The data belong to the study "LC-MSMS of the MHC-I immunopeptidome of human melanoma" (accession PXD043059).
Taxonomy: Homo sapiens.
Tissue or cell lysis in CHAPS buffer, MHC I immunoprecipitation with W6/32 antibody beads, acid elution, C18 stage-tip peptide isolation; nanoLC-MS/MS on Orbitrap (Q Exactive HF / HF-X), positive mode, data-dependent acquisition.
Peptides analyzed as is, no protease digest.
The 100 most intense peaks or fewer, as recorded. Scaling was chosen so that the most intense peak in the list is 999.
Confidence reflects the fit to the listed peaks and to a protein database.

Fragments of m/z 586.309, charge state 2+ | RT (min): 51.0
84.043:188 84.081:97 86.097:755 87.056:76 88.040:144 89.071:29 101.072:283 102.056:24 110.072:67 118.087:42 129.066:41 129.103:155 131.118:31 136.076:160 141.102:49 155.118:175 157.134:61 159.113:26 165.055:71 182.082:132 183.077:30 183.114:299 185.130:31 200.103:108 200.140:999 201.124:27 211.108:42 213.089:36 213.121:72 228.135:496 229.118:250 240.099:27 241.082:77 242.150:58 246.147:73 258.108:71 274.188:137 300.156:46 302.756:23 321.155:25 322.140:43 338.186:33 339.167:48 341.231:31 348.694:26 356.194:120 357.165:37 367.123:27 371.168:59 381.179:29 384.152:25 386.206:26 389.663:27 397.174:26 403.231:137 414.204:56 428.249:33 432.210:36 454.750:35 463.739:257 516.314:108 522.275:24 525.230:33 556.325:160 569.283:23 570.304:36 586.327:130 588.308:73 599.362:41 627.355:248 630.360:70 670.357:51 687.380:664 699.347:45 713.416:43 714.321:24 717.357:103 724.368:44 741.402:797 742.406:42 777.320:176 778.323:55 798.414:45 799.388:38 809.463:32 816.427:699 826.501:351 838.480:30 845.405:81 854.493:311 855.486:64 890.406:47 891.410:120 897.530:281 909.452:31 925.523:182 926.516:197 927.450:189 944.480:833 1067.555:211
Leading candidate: NLQEGNLERV
Confidence: confident, 99%
Matched intensity: 47%
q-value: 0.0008
Taxon: Homo sapiens
Observed mass: 1170.603 Da
Stretches of unproven order: N1-L2
Fragment matches: 86.097 -> imm(L/I) | 87.056 -> a1 | 101.072 -> imm(Q) | 102.056 -> imm(E) | 118.087 -> y1 | 200.140 -> a2 | 211.108 -> b2-NH3 | 228.135 -> b2 | 240.099 -> int. QE-H2O | 242.150 -> int. LQ | 258.108 -> int. QE | 274.188 -> y2 | 338.186 -> b3-H2O | 339.167 -> b3-NH3 | 356.194 -> b3 | 386.206 -> y3-NH3 | 403.231 -> y3 | 463.739 -> y8-H2O++ | 516.314 -> y4 | 525.230 -> b5-NH3 | 630.360 -> y5 | 670.357 -> y6-NH3 | 687.380 -> y6 | 798.414 -> y7-H2O | 816.427 -> y7 | 927.450 -> y8-NH3 | 944.480 -> y8